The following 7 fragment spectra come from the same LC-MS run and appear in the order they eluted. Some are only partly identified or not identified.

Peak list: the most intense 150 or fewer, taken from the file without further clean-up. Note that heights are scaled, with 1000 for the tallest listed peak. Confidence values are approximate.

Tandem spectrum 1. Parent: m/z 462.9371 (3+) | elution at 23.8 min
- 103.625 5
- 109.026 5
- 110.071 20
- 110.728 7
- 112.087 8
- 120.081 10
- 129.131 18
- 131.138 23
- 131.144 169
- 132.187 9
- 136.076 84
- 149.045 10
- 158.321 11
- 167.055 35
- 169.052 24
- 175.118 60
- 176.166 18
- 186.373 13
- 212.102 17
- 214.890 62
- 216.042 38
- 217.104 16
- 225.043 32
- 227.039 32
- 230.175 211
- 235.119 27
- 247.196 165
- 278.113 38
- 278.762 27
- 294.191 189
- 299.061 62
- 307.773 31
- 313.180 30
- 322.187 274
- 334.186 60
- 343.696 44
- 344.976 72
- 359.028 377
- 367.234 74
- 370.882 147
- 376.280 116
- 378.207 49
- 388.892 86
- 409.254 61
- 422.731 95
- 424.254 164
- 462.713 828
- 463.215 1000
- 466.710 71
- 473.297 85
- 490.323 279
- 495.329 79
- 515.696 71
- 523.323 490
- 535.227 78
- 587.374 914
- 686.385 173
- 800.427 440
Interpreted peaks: imm H 110.071; reporter ion 129.131; reporter ion 131.138; reporter ion 131.144; imm Y 136.076; internal NP 212.102; internal YN 278.113; y3 2+ 294.191; b4 2+ 343.696; b1 367.234; y1 376.280; b2 424.254; y2-NH3 473.297; y2 490.323; a3 495.329; b3 523.323; y3 587.374; b4 686.385; b5 800.427
Call: (tmt)-HGVYNPNK(tmt)
Confidence: probable
Modified residues: a TMT 6/10/11-plex tag on the N-terminus and a TMT 6/10/11-plex tag on K8
Backbone bonds with an ion: 7 of 7
Protein: Malate dehydrogenase, mitochondrial (MDH2, P40926)

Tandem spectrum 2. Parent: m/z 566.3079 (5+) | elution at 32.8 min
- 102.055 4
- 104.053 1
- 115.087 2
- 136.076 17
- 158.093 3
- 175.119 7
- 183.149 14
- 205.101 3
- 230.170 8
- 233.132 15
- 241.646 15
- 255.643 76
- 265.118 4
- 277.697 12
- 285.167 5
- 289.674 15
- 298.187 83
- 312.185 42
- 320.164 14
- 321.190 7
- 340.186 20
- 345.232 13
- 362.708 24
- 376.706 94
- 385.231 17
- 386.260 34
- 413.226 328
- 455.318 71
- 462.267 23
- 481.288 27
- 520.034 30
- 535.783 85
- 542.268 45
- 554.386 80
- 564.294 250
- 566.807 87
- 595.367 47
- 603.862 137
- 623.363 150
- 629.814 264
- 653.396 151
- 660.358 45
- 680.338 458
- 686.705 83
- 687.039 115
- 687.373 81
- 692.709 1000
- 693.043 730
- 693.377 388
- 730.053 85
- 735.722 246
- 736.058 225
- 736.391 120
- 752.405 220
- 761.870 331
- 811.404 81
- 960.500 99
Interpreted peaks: imm M 104.053; y1-NH3 158.093; y1 175.119; cleaved tag 230.170; y4 564.294; b4-H2O 595.367; y7 2+ 603.862; y8 2+ 653.396
Call: (tmt)-QLAAMLGLT(ph)DAQVK(tmt)VWFQNR
Confidence: outside chance
Competing matches: (tmt)-PSYDTETDPSEGLM(ox)NVLK(tmt)K(tmt) (outside chance)
Different peptides fit this precursor.

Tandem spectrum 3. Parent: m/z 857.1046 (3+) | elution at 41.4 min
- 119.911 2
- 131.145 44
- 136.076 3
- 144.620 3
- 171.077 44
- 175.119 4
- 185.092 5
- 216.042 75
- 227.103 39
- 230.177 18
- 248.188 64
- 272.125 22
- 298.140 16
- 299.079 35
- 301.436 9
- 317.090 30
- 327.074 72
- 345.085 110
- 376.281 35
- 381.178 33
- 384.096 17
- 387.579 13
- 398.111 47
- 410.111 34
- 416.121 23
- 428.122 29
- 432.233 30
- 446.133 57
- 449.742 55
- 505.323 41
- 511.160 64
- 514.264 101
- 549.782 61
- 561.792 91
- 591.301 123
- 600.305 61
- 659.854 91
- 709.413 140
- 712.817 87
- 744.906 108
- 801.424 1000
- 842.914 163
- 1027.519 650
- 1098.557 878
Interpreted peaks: no assignments
Call: none found

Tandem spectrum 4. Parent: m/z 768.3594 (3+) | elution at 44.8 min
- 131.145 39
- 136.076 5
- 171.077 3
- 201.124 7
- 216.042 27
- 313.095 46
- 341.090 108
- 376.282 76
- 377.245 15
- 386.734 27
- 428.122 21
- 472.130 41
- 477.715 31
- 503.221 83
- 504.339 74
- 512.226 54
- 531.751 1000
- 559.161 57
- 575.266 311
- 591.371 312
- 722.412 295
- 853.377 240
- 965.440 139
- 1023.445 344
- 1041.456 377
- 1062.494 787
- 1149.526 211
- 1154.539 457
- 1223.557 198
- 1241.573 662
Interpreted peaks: reporter ion 131.145; imm Y 136.076; internal SL 201.124; imm Y(ph) 216.042; internal PY(ph)-CO 313.095; internal PY(ph) 341.090; y1 376.282; internal SPY(ph) 428.122; internal PY(ph)M 472.130; y2 504.339; y6 2+ 531.751; internal SPY(ph)M 559.161; y7 2+ 575.266; y3 591.371; y4 722.412; b5 853.377; y5 965.440; b7-H2O 1023.445; b7 1041.456; y6 1062.494; y7 1149.526; b8 1154.539; b9-H2O 1223.557; b9 1241.573
Call: (tmt)-FSNC(cam)DTSLSPY(ph)MSQK(tmt)
Confidence: secure
Modified residues: a TMT 6/10/11-plex tag on the N-terminus, carbamidomethylation on C4, phosphorylation on Y11 and a TMT 6/10/11-plex tag on K15
Backbone bonds with an ion: 9 of 14
Protein: Protein maelstrom homolog (MAEL, Q96JY0)

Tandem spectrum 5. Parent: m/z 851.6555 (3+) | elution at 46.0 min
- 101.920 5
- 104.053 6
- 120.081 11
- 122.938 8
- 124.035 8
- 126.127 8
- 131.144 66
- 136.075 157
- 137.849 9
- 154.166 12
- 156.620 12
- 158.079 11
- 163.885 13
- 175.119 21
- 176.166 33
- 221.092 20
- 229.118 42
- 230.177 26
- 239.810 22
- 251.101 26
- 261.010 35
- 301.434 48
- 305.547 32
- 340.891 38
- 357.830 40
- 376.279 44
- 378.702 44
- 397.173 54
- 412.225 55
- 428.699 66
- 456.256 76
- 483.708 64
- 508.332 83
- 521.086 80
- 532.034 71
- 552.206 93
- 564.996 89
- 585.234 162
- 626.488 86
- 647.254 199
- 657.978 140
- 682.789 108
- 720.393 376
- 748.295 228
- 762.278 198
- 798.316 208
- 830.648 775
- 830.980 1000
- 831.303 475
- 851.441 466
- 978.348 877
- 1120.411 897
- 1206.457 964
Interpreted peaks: imm M 104.053; reporter ion 126.127; reporter ion 131.144; imm Y 136.075; y1 175.119; internal YG 221.092; internal DL 229.118; y5 647.254; b4 748.295; y6 762.278; y7-H2O 831.303; b6 978.348; y10-CH4SO 1120.411; b8 1206.457
Call: (tmt)-SMGY(ph)DDLDYGM(ox)MSDY(ph)GTAR
Confidence: probable
Modified residues: a TMT 6/10/11-plex tag on the N-terminus, phosphorylation on Y4, oxidation on M11 and phosphorylation on Y15
Backbone bonds with an ion: 6 of 18
Protein: Catenin delta-1 (CTNND1, O60716)

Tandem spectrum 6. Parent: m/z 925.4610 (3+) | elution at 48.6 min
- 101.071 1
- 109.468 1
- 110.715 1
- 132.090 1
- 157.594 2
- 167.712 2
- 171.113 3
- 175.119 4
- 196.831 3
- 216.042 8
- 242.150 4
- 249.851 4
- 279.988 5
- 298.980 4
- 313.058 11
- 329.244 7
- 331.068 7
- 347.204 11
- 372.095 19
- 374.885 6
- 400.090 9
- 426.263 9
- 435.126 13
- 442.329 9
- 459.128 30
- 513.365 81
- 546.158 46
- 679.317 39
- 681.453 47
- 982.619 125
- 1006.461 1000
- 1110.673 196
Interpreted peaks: imm Q 101.071; y1 175.119; imm Y(ph) 216.042; internal LQ 242.150; internal SY(ph)-H2O 313.058; b1 329.244; internal SY(ph) 331.068; y3 347.204; internal Y(ph)Q 372.095; b2 442.329; internal SY(ph)Q 459.128; b3 513.365; internal QSSY(ph) 546.158; y6 679.317; b5 681.453; b8 982.619; y9 1006.461; b9 1110.673
Call: (tmt)-VLAPASTLQSSY(ph)QIPTENSMTAR
Confidence: favoured
Competing matches: (tmt)-VLAPASTLQSS(ph)YQIPTENSMTAR (outside chance); (tmt)-VLAPASTLQS(ph)SYQIPTENSMTAR (outside chance)
Too few site-determining ions to place the modification firmly.
Protein: Desmoglein-2 (DSG2, Q14126)

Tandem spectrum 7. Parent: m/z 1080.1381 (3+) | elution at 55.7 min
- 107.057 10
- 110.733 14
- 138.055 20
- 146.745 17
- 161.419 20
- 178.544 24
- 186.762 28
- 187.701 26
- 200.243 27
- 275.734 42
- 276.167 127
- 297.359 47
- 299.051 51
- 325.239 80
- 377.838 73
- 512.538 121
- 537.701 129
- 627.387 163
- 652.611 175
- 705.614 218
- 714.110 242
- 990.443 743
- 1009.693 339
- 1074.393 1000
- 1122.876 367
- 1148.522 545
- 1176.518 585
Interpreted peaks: y2 276.167; y8 2+ 537.701; b7 990.443; y8 1074.393; a8 1148.522; b8 1176.518
Call: (tmt)-EMNVDGDWPPLEEPSPAAPPDY(ph)MDTR
Confidence: uncertain

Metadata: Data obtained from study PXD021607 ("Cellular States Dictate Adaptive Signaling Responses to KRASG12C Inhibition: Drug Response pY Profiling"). The sample analysed here came from Homo sapiens. The study asks how KRAS G12C mutant lung cancer cell lines adapt their signaling after short-term treatment with the covalent KRAS G12C inhibitor ARS-1620. Phosphotyrosine peptides from untreated and treated cell lines were enriched, TMT-multiplexed and profiled to compare signaling between epithelial and mesenchymal subtypes. Digestion: trypsin. Recorded on Q Exactive.